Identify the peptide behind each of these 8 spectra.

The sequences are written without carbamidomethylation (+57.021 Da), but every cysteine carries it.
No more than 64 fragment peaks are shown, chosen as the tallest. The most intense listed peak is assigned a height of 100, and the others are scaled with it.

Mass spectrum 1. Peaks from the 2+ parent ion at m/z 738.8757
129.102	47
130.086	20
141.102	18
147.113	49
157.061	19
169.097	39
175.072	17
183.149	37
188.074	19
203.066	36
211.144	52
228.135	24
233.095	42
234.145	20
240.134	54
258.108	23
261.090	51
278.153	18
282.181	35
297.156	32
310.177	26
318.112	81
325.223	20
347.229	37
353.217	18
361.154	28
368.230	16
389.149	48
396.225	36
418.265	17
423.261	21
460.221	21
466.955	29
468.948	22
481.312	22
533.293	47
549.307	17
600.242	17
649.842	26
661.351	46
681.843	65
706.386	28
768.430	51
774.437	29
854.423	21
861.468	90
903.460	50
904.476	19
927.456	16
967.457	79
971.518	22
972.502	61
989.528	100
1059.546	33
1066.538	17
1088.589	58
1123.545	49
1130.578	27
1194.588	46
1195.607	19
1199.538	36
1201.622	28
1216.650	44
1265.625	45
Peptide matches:
  MEGAVQSIQGELSK 0.99
PTMs: none | Chemical formula: C61H105N17O23S | Precursor mass error: +5.3 ppm | Intensity explained: 42% | Source protein: Caveolae-associated protein 1 (CAVIN1, Q6NZI2) | Position in protein: 82-95 | Observed mass: 1475.737 Da | Residues whose order the peaks leave open: M1-E2, G10-E11
Annotated peaks:
129.102	47	y1-H2O
130.086	20	y1-NH3
141.102	18	unassigned
147.113	49	y1
157.061	19	unassigned
169.097	39	unassigned
175.072	17	unassigned
183.149	37	unassigned
188.074	19	unassigned
203.066	36	unassigned
211.144	52	unassigned
228.135	24	int(GAV)
233.095	42	a2
234.145	20	y2
240.134	54	unassigned
258.108	23	int(EGA)
261.090	51	b2
278.153	18	unassigned
282.181	35	unassigned
297.156	32	unassigned
310.177	26	unassigned
318.112	81	b3
325.223	20	unassigned
347.229	37	y3
353.217	18	unassigned
361.154	28	a4
368.230	16	unassigned
389.149	48	b4
396.225	36	unassigned
418.265	17	unassigned
423.261	21	unassigned
460.221	21	unassigned
466.955	29	unassigned
468.948	22	unassigned
481.312	22	unassigned
533.293	47	y5
549.307	17	unassigned
600.242	17	unassigned
649.842	26	unassigned
661.351	46	y6
681.843	65	unassigned
706.386	28	unassigned
768.430	51	unassigned
774.437	29	y7
854.423	21	unassigned
861.468	90	y8
903.460	50	unassigned
904.476	19	unassigned
927.456	16	unassigned
967.457	79	unassigned
971.518	22	y9-H2O
972.502	61	y9-NH3
989.528	100	y9
1059.546	33	unassigned
1066.538	17	unassigned
1088.589	58	y10
1123.545	49	unassigned
1130.578	27	unassigned
1194.588	46	unassigned
1195.607	19	unassigned
1199.538	36	unassigned
1201.622	28	unassigned
1216.650	44	y12
1265.625	45	unassigned

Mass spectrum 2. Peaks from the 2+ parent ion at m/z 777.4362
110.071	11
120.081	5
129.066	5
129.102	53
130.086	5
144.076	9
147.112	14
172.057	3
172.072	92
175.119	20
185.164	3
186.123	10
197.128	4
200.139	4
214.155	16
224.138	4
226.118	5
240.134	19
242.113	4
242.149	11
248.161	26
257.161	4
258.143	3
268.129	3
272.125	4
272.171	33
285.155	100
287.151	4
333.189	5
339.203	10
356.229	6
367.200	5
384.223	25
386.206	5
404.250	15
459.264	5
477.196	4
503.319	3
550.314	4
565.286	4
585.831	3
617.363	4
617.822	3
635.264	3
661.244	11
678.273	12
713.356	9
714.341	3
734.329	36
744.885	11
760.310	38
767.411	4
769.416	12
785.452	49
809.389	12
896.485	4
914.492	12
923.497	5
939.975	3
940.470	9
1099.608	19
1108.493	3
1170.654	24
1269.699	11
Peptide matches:
  (+43.01)-QLVAGKEPANVGVTK 0.99
PTMs: carbamylation on the N-terminus | Chemical formula: C67H116N20O22 | Precursor mass error: +0.3 ppm | Intensity explained: 61% | Source protein: Tubulin polymerization-promoting protein family member 3 (TPPP3, Q9BW30) | Position in protein: 101-115 | Observed mass: 1552.858 Da | Residues whose order the peaks leave open: G5-K6, P8-A9, G12-V13
Annotated peaks:
110.071	11	unassigned
120.081	5	unassigned
129.066	5	int(AG)
129.102	53	y1-H2O
130.086	5	y1-NH3
144.076	9	a1
147.112	14	y1
172.057	3	unassigned
172.072	92	b1
175.119	20	unassigned
185.164	3	unassigned
186.123	10	int(GK)
197.128	4	unassigned
200.139	4	unassigned
214.155	16	unassigned
224.138	4	unassigned
226.118	5	unassigned
240.134	19	int(KE-H2O)
242.113	4	unassigned
242.149	11	unassigned
248.161	26	y2
257.161	4	a2
258.143	3	int(KE)
268.129	3	b2-NH3
272.125	4	unassigned
272.171	33	unassigned
285.155	100	b2
287.151	4	unassigned
333.189	5	unassigned
339.203	10	unassigned
356.229	6	a3
367.200	5	b3-NH3
384.223	25	b3
386.206	5	int(AGKE)
404.250	15	y4
459.264	5	unassigned
477.196	4	unassigned
503.319	3	y5
550.314	4	y11^2
565.286	4	unassigned
585.831	3	y12^2
617.363	4	y6
617.822	3	unassigned
635.264	3	unassigned
661.244	11	unassigned
678.273	12	unassigned
713.356	9	unassigned
714.341	3	unassigned
734.329	36	unassigned
744.885	11	unassigned
760.310	38	unassigned
767.411	4	unassigned
769.416	12	b7
785.452	49	y8
809.389	12	unassigned
896.485	4	y9-H2O
914.492	12	y9
923.497	5	unassigned
939.975	3	unassigned
940.470	9	unassigned
1099.608	19	y11
1108.493	3	unassigned
1170.654	24	y12
1269.699	11	unassigned

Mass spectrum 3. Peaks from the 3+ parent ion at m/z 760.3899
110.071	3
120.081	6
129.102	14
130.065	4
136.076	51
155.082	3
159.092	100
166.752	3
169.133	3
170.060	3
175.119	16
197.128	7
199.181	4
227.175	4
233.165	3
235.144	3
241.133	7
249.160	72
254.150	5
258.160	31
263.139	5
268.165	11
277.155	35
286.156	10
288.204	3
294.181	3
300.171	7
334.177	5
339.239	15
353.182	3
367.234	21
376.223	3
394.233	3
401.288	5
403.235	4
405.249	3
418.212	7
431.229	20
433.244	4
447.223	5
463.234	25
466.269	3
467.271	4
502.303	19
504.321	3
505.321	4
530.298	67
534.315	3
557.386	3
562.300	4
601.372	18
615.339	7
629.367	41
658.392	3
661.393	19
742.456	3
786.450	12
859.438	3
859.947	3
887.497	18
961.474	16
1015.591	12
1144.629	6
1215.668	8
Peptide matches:
  YLWVGTGASEAEKTGAQELLR 0.99
PTMs: none | Chemical formula: C101H159N27O33 | Precursor mass error: -5.0 ppm | Intensity explained: 53% | Source protein: Gelsolin (GSN, P06396) | Position in protein: 603-623 | Observed mass: 2278.148 Da | Residues whose order the peaks leave open: Y1-L2, G5-E10, G15-A16, Q17-E18
Annotated peaks:
110.071	3	unassigned
120.081	6	unassigned
129.102	14	unassigned
130.065	4	unassigned
136.076	51	Y immonium
155.082	3	unassigned
159.092	100	W immonium
166.752	3	unassigned
169.133	3	unassigned
170.060	3	unassigned
175.119	16	y1
197.128	7	unassigned
199.181	4	int(LL-CO)
227.175	4	int(LL)
233.165	3	unassigned
235.144	3	unassigned
241.133	7	unassigned
249.160	72	a2
254.150	5	unassigned
258.160	31	int(WV-CO)
263.139	5	unassigned
268.165	11	unassigned
277.155	35	b2
286.156	10	int(WV)
288.204	3	y2
294.181	3	unassigned
300.171	7	int(LW)
334.177	5	unassigned
339.239	15	unassigned
353.182	3	unassigned
367.234	21	unassigned
376.223	3	unassigned
394.233	3	unassigned
401.288	5	y3
403.235	4	unassigned
405.249	3	unassigned
418.212	7	unassigned
431.229	20	unassigned
433.244	4	unassigned
447.223	5	unassigned
463.234	25	b3
466.269	3	unassigned
467.271	4	unassigned
502.303	19	unassigned
504.321	3	unassigned
505.321	4	unassigned
530.298	67	unassigned
534.315	3	unassigned
557.386	3	unassigned
562.300	4	b4
601.372	18	unassigned
615.339	7	unassigned
629.367	41	unassigned
658.392	3	y5
661.393	19	unassigned
742.456	3	unassigned
786.450	12	y7
859.438	3	y17^2
859.947	3	y17^2 M+1
887.497	18	y8
961.474	16	unassigned
1015.591	12	y9
1144.629	6	y10
1215.668	8	y11

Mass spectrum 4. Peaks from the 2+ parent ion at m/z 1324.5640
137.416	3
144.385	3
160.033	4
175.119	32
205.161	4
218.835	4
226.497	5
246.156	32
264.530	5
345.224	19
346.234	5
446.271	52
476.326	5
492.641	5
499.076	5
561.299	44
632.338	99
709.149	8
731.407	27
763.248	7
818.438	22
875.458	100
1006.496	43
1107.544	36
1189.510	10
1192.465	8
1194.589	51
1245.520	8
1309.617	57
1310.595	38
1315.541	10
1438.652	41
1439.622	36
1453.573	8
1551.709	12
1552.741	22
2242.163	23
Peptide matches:
  (+42.01)-LGSCSSSSECLEDSTMGSVADTVAR 0.99
PTMs: acetylation on the N-terminus | Chemical formula: C102H170N30O46S3 | Precursor mass error: +3.3 ppm | Intensity explained: 75% | Source protein: Serine/threonine-protein kinase PLK2 (PLK2, Q9NYY3) | Position in protein: 453-477 | Observed mass: 2647.113 Da | Residues whose order the peaks leave open: L1-L11
Annotated peaks:
137.416	3	unassigned
144.385	3	unassigned
160.033	4	unassigned
175.119	32	y1
205.161	4	unassigned
218.835	4	unassigned
226.497	5	unassigned
246.156	32	y2
264.530	5	unassigned
345.224	19	y3
346.234	5	unassigned
446.271	52	y4
476.326	5	unassigned
492.641	5	unassigned
499.076	5	unassigned
561.299	44	y5
632.338	99	y6
709.149	8	unassigned
731.407	27	y7
763.248	7	unassigned
818.438	22	y8
875.458	100	y9
1006.496	43	y10
1107.544	36	y11
1189.510	10	unassigned
1192.465	8	b11-H2O
1194.589	51	y12
1245.520	8	unassigned
1309.617	57	y13
1310.595	38	unassigned
1315.541	10	parent-H2O^2
1438.652	41	y14
1439.622	36	unassigned
1453.573	8	unassigned
1551.709	12	unassigned
1552.741	22	unassigned
2242.163	23	unassigned

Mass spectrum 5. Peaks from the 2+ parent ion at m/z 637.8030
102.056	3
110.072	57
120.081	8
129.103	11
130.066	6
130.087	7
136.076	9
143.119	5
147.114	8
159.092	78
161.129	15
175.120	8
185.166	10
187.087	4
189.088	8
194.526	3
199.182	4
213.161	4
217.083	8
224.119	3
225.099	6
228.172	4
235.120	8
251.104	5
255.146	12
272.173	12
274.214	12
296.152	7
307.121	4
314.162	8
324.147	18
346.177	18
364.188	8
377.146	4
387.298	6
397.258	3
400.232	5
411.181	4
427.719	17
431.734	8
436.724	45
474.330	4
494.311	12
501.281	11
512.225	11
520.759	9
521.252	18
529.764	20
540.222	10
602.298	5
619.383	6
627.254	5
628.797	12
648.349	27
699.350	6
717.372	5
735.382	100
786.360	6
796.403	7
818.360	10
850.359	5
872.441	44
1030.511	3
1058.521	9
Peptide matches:
  SEWHSFTQPR 0.99
PTMs: none | Chemical formula: C57H79N17O17 | Precursor mass error: +5.9 ppm | Intensity explained: 71% | Observed mass: 1273.591 Da | Residues whose order the peaks leave open: S1-E2
Annotated peaks:
102.056	3	E immonium
110.072	57	H immonium
120.081	8	F immonium
129.103	11	unassigned
130.066	6	unassigned
130.087	7	unassigned
136.076	9	unassigned
143.119	5	unassigned
147.114	8	unassigned
159.092	78	W immonium
161.129	15	unassigned
175.120	8	y1
185.166	10	unassigned
187.087	4	unassigned
189.088	8	a2
194.526	3	unassigned
199.182	4	unassigned
213.161	4	unassigned
217.083	8	b2
224.119	3	unassigned
225.099	6	int(HS)
228.172	4	unassigned
235.120	8	unassigned
251.104	5	unassigned
255.146	12	y2-NH3
272.173	12	y2
274.214	12	unassigned
296.152	7	int(WH-CO)
307.121	4	unassigned
314.162	8	unassigned
324.147	18	int(WH)
346.177	18	unassigned
364.188	8	unassigned
377.146	4	unassigned
387.298	6	unassigned
397.258	3	unassigned
400.232	5	y3
411.181	4	int(WHS)
427.719	17	y7-H2O^2
431.734	8	unassigned
436.724	45	y7^2
474.330	4	unassigned
494.311	12	unassigned
501.281	11	y4
512.225	11	a4
520.759	9	y8-H2O^2
521.252	18	y8-NH3^2
529.764	20	y8^2
540.222	10	b4
602.298	5	unassigned
619.383	6	unassigned
627.254	5	b5
628.797	12	parent-H2O^2
648.349	27	y5
699.350	6	unassigned
717.372	5	y6-H2O
735.382	100	y6
786.360	6	unassigned
796.403	7	unassigned
818.360	10	unassigned
850.359	5	unassigned
872.441	44	y7
1030.511	3	unassigned
1058.521	9	y8

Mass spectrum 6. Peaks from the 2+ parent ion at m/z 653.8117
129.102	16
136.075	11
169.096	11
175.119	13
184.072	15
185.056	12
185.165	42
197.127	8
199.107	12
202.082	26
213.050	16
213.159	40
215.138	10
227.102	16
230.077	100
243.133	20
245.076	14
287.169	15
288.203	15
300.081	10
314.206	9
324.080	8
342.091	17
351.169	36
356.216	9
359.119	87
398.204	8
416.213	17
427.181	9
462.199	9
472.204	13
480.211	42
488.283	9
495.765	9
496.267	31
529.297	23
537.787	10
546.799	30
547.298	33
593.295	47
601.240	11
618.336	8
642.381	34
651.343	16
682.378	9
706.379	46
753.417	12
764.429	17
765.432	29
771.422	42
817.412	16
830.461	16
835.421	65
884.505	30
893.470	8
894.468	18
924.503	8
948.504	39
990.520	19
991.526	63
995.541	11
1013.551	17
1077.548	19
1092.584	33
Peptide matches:
  NDELEIIEGM(+15.99)K 0.99
PTMs: oxidation on M10 | Chemical formula: C54H91N13O22S | Precursor mass error: -2.6 ppm | Intensity explained: 57% | Source protein: 60 kDa heat shock protein, mitochondrial (HSPD1, P10809) | Position in protein: 208-218 | Observed mass: 1305.609 Da | Residues whose order the peaks leave open: N1-D2, G9-K11
Annotated peaks:
129.102	16	y1-H2O
136.075	11	unassigned
169.096	11	unassigned
175.119	13	unassigned
184.072	15	unassigned
185.056	12	unassigned
185.165	42	unassigned
197.127	8	unassigned
199.107	12	unassigned
202.082	26	a2
213.050	16	b2-NH3
213.159	40	unassigned
215.138	10	int(EL-CO)
227.102	16	unassigned
230.077	100	b2
243.133	20	int(EL)
245.076	14	int(DE)
287.169	15	y3-CH4SO
288.203	15	unassigned
300.081	10	unassigned
314.206	9	unassigned
324.080	8	unassigned
342.091	17	b3-NH3
351.169	36	y3
356.216	9	int(LEI)
359.119	87	b3
398.204	8	unassigned
416.213	17	y4-CH4SO
427.181	9	unassigned
462.199	9	y4-H2O
472.204	13	b4
480.211	42	y4
488.283	9	unassigned
495.765	9	unassigned
496.267	31	unassigned
529.297	23	y5-CH4SO
537.787	10	unassigned
546.799	30	unassigned
547.298	33	unassigned
593.295	47	y5
601.240	11	b5
618.336	8	unassigned
642.381	34	y6-CH4SO
651.343	16	unassigned
682.378	9	unassigned
706.379	46	y6
753.417	12	unassigned
764.429	17	unassigned
765.432	29	unassigned
771.422	42	y7-CH4SO
817.412	16	y7-H2O
830.461	16	unassigned
835.421	65	y7
884.505	30	y8-CH4SO
893.470	8	unassigned
894.468	18	unassigned
924.503	8	unassigned
948.504	39	y8
990.520	19	unassigned
991.526	63	unassigned
995.541	11	unassigned
1013.551	17	y9-CH4SO
1077.548	19	y9
1092.584	33	unassigned

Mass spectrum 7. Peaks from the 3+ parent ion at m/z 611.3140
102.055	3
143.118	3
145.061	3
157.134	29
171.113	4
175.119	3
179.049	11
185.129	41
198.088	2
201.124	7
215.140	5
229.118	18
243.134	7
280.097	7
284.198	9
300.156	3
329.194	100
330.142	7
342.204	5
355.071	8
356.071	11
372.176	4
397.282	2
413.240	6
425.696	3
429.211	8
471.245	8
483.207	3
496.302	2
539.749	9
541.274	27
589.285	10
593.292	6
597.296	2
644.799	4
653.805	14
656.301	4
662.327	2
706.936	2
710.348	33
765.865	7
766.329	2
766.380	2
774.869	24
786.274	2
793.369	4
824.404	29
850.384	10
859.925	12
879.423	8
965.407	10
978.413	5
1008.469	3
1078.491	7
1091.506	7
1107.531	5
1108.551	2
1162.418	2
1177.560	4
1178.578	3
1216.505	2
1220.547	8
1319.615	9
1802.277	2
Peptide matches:
  LAVELEVLDGHDPDPGR 0.99
PTMs: none | Chemical formula: C79H126N22O28 | Precursor mass error: +4.9 ppm | Intensity explained: 77% | Observed mass: 1830.920 Da | Residues whose order the peaks leave open: G10-H11, P13-D14, P15-G16
Annotated peaks:
102.055	3	E immonium
143.118	3	int(AV-CO)
145.061	3	unassigned
157.134	29	a2
171.113	4	int(AV)
175.119	3	y1
179.049	11	unassigned
185.129	41	b2
198.088	2	unassigned
201.124	7	int(VE-CO)
215.140	5	int(EL-CO)
229.118	18	int(VE)
243.134	7	int(EL)
280.097	7	unassigned
284.198	9	b3
300.156	3	int(AVE)
329.194	100	y3
330.142	7	unassigned
342.204	5	int(VEL)
355.071	8	unassigned
356.071	11	unassigned
372.176	4	int(ELE)
397.282	2	unassigned
413.240	6	b4
425.696	3	y8^2
429.211	8	unassigned
471.245	8	int(VELE)
483.207	3	y9^2
496.302	2	unassigned
539.749	9	y10^2
541.274	27	y5
589.285	10	y11^2
593.292	6	unassigned
597.296	2	unassigned
644.799	4	y12-H2O^2
653.805	14	y12^2
656.301	4	y6
662.327	2	unassigned
706.936	2	unassigned
710.348	33	y13^2
765.865	7	y14-H2O^2
766.329	2	unassigned
766.380	2	unassigned
774.869	24	y14^2
786.274	2	unassigned
793.369	4	unassigned
824.404	29	y15^2
850.384	10	y8
859.925	12	y16^2
879.423	8	unassigned
965.407	10	y9
978.413	5	unassigned
1008.469	3	unassigned
1078.491	7	y10
1091.506	7	unassigned
1107.531	5	unassigned
1108.551	2	unassigned
1162.418	2	unassigned
1177.560	4	y11
1178.578	3	unassigned
1216.505	2	unassigned
1220.547	8	unassigned
1319.615	9	unassigned
1802.277	2	unassigned

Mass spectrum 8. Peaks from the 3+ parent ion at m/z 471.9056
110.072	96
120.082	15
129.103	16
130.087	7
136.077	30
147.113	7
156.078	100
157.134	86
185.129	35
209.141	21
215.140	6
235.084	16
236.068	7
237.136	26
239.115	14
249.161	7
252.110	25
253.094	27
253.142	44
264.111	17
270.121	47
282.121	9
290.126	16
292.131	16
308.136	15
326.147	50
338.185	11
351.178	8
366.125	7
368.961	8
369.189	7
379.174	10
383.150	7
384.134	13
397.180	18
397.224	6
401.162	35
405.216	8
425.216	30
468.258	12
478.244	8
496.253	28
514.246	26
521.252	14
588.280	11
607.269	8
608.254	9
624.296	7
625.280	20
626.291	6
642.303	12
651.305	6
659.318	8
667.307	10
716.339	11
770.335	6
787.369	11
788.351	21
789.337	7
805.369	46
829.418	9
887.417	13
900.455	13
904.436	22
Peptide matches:
  LASTHVYQIMNH 0.99
PTMs: none | Chemical formula: C62H96N18O18S | Precursor mass error: +5.6 ppm | Intensity explained: 68% | Source protein: Tyrosine-protein kinase ITK/TSK (ITK, Q08881) | Position in protein: 582-593 | Observed mass: 1412.695 Da | Residues whose order the peaks leave open: L1-A2, S3-T4
Annotated peaks:
110.072	96	H immonium
120.082	15	unassigned
129.103	16	unassigned
130.087	7	unassigned
136.077	30	Y immonium
147.113	7	unassigned
156.078	100	y1
157.134	86	a2
185.129	35	b2
209.141	21	int(HV-CO)
215.140	6	unassigned
235.084	16	unassigned
236.068	7	unassigned
237.136	26	int(HV)
239.115	14	int(TH)
249.161	7	unassigned
252.110	25	y2-H2O
253.094	27	y2-NH3
253.142	44	unassigned
264.111	17	unassigned
270.121	47	y2
282.121	9	unassigned
290.126	16	unassigned
292.131	16	int(YQ)
308.136	15	int(STH-H2O)
326.147	50	int(STH)
338.185	11	int(THV)
351.178	8	unassigned
366.125	7	unassigned
368.961	8	unassigned
369.189	7	unassigned
379.174	10	unassigned
383.150	7	y3-H2O
384.134	13	y3-NH3
397.180	18	unassigned
397.224	6	unassigned
401.162	35	y3
405.216	8	int(YQI)
425.216	30	int(STHV)
468.258	12	unassigned
478.244	8	unassigned
496.253	28	unassigned
514.246	26	y4
521.252	14	y8^2
588.280	11	unassigned
607.269	8	unassigned
608.254	9	unassigned
624.296	7	unassigned
625.280	20	y5-NH3
626.291	6	unassigned
642.303	12	y5
651.305	6	unassigned
659.318	8	unassigned
667.307	10	unassigned
716.339	11	unassigned
770.335	6	unassigned
787.369	11	unassigned
788.351	21	unassigned
789.337	7	unassigned
805.369	46	y6
829.418	9	unassigned
887.417	13	y7-NH3
900.455	13	b8
904.436	22	y7

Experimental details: The biological material was derived from Homo sapiens. Dissociation method: HCD.